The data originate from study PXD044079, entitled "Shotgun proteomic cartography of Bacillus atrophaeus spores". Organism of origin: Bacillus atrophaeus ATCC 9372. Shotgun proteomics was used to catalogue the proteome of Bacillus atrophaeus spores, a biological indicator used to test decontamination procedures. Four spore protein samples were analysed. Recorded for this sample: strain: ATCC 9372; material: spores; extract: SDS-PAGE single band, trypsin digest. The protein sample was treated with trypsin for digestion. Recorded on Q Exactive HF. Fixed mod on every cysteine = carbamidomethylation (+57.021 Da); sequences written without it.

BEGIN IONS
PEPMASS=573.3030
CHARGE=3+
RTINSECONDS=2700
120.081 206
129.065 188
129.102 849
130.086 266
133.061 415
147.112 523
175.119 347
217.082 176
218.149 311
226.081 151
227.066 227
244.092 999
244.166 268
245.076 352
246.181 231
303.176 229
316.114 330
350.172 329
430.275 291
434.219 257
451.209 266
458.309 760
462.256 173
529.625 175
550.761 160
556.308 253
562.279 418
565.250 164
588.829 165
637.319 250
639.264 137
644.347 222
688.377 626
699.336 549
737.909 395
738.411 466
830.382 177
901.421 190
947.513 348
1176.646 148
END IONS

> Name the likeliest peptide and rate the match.
DQVAQTKDEIKSEVK
Est. probability: 0.99

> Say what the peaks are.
{"b2": 244.09, "y1-H2O": 129.10, "y12++": 688.38, "y1": 147.11, "y13++ iso1": 738.41, "y13++": 737.91, "y8": 947.51, "y1-NH3": 130.09, "y2": 246.18, "b2-NH3": 227.07, "y11-NH3++": 644.35, "y4": 462.26, "y10++": 588.83, "b2-H2O": 226.08, "y10": 1176.65}

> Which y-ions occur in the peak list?
y1, y2, y4, y8, y10, y12 and y13.

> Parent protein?
YtxH domain-containing protein (BATR1942_12695, A0ABM5M045), residues 130 to 144.

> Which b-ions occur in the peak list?
b2.